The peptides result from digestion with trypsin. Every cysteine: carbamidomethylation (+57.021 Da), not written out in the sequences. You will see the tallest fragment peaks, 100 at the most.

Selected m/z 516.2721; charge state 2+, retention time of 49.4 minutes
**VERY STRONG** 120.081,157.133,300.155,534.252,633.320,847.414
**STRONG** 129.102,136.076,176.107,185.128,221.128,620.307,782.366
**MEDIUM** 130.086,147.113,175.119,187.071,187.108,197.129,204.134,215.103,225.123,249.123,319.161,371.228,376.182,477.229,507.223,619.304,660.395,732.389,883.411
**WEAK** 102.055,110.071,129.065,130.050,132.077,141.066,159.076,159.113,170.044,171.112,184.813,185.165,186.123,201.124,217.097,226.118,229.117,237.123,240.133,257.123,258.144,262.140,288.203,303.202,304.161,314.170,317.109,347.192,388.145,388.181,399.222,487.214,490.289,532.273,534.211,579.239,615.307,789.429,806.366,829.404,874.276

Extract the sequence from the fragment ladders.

Precursor record: m/z 516.2721 | charge 2+ | neutral mass 1030.530 Da.

y-ion series, C-terminus onward, starting at 19.018 (water plus a proton):
y1 147.113: +128.095 = K
y2 262.140: +115.027 = D
y3 319.161: +57.021 = G
y4 376.182: +57.021 = G
y5 477.229: +101.047 = T
y6 534.252: +57.023 = G
y7 633.320: +99.068 = V
y8 732.389: +99.069 = V
y9 847.414: +115.025 = D
MH+ minus the last y ion: 184.12 = possibly A + L/I (order not shown)

b series, read from the N-terminus, starting from a proton (1.007):
b2 185.128: +184.121 = possibly A + L/I (order not shown)
b3 300.155: +115.027 = D
b4 399.222: +99.067 = V

From these steps alone: {184.121}DVVGTGGDK.

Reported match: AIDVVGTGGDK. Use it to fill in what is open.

184.121: AI, 184.121 by calculation
Calculated mass 1030.529 Da; observed 1030.530 Da.

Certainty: 99%
Peaks accounted for:
y1+	147.113
y2+	262.140
y3+	319.161
y4+	376.182
y5+	477.229
y6+	534.252
y7+	633.320
y8+	732.389
y9+	847.414
b2+	185.128
b3+	300.155
b4+	399.222
y1-H2O+	129.102
y1-NH3+	130.086
y7-H2O+	615.307
y9-H2O+	829.404
a2+	157.133
a4+	371.228
internal GT-H2O	141.066
internal GT	159.076
internal DV-CO	187.108
internal ID-CO	201.124
internal DV	215.103
internal ID	229.117
internal VGT-H2O	240.133
internal VGT	258.144
internal DVV	314.170